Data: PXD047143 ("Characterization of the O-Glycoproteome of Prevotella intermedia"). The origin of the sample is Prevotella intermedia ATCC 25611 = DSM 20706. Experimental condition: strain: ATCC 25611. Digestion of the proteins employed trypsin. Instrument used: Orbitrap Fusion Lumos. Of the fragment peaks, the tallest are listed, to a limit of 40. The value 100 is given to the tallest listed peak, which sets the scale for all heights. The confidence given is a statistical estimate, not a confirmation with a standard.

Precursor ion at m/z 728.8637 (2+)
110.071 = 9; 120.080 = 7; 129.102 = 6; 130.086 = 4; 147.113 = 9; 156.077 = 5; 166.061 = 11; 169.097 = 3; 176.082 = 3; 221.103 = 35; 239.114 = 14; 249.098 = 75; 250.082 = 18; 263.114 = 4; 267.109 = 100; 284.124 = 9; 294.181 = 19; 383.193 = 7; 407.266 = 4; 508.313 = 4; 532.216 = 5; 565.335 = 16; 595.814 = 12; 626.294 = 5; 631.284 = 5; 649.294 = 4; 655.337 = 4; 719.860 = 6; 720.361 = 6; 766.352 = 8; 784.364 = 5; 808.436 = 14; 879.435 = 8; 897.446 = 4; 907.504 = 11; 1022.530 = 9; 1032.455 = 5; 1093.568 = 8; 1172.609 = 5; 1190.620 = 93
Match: not identified
Observed mass: 1455.713 Da